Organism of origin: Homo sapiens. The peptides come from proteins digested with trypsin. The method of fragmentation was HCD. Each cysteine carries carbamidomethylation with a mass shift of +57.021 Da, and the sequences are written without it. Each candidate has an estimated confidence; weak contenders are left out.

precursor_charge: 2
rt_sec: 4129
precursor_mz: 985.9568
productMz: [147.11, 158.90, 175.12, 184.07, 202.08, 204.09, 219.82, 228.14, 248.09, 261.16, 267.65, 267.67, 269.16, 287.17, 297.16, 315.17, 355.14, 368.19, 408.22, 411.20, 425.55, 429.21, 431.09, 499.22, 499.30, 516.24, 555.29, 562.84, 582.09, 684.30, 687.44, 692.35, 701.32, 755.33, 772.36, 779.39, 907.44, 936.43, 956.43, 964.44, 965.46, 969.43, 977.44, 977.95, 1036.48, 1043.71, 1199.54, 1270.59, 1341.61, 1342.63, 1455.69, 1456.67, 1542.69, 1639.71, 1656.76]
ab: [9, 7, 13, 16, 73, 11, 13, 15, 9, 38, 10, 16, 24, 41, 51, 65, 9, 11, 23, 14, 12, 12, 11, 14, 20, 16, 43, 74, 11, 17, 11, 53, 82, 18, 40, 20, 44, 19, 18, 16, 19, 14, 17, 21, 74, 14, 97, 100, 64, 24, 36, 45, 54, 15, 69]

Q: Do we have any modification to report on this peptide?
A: Yes, it has carbamylation on the N-terminus.

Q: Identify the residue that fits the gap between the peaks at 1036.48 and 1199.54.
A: The difference is 163.06, which corresponds to tyrosine (Y), residue mass 163.06.

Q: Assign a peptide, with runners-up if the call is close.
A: [Carbamyl]-GTLNSNAAYEQSHFFNK
ID confidence: very strong, 99%

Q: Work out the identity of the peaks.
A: y10 (1270.59) | y9 (1199.54) | b7 (701.32) | y8 (1036.48) | b2 (202.08) | y14 (1656.76) | b3 (315.17) | y11 (1341.61) | y13 (1542.69) | y5 (692.35) | b3-H2O (297.16) | y7 (907.44) | y4 (555.29) | a3 (287.17) | b8 (772.36) | y2 (261.16) | y12 (1455.69) | y3 (408.22) | y6 (779.39) | b8-NH3 (755.33) | b7-NH3 (684.30) | parent-NH3²⁺ (977.44) | b2-H2O (184.07) | b5 (516.24) | internal LN (228.14) | y14-NH3 (1639.71) | b5-NH3 (499.22) | b4-H2O (411.20) | b4 (429.21) | y1 (147.11)

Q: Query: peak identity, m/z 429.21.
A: The annotation at m/z 429.21 is b4, which stands for the first 4 residues (GTLN), charge 1+.